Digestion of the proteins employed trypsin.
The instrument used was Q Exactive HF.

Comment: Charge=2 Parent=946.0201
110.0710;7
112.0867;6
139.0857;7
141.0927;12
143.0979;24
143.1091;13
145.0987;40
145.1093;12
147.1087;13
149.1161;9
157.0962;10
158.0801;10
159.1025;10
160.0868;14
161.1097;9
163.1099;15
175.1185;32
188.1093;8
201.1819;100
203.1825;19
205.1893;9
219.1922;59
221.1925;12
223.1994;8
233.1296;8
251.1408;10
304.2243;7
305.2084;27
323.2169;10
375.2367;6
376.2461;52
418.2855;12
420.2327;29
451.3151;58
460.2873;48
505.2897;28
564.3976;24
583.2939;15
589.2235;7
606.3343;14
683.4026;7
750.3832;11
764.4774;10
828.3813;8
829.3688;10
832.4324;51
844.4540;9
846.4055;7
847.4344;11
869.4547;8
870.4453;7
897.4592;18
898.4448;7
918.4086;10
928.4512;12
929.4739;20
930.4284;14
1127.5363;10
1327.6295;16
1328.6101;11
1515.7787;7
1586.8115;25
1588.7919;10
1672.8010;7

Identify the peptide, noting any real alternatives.
#1 [+304.2054]-AETSGFTEAELK[+304.2054], probability 0.99

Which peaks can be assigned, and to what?
305.2084 [tag ion]; 376.2461 [b1+]; 451.3151 [y1+]; 505.2897 [b2+]; 564.3976 [y2+]; 606.3343 [b3+]; 750.3832 [b5+]; 764.4774 [y4+]; 897.4592 [b6+]; 1127.5363 [b8+]; 1327.6295 [b10+]; 1515.7787 [y11+]